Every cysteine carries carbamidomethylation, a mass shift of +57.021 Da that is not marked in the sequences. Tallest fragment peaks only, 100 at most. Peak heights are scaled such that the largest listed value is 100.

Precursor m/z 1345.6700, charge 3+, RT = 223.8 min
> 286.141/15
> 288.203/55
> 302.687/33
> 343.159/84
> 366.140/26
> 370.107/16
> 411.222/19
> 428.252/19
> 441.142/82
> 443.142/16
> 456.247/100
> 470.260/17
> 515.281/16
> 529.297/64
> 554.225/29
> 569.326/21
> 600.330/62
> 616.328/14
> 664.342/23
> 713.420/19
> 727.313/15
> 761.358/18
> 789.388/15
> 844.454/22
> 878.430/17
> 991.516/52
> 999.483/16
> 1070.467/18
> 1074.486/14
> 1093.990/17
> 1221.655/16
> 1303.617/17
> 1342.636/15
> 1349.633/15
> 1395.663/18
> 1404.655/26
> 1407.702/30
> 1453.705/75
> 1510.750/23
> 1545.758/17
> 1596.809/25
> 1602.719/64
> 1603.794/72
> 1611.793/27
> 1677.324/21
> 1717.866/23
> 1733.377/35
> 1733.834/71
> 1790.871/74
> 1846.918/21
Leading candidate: GDVALLNCTAIVN(+0.98)TSNESLTDKNPVSESIFMLAGPDLK [low]; or GDVALLNCTAIVNTSN(+0.98)ESLTDKNPVSESIFMLAGPDLK [very low]; or GDVALLN(+0.98)CTAIVNTSNESLTDKNPVSESIFMLAGPDLK [very low]; or GDVALLNCTAIVNTSNESLTDKN(+0.98)PVSESIFMLAGPDLK [very low]
Observed mass: 4033.988 Da
Fragment assignments for the first candidate: b5 = 456.247 | b4 = 343.159 | y32²⁺ = 1733.834 | y5 = 529.297 | y6 = 600.330 | y9 = 991.516 | y13 = 1407.702 | y26²⁺ = 1404.655 | y30²⁺ = 1596.809 | y28²⁺ = 1510.750 | y16 = 1717.866 | y8 = 844.454 | b6 = 569.326 | y34²⁺ = 1846.918 | y7 = 713.420 | y26-H2O²⁺ = 1395.663 | b13 = 1342.636 | b26-NH3²⁺ = 1349.633

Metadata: Material from Homo sapiens was analysed. Proteins were proteolysed with trypsin. The method of fragmentation was HCD.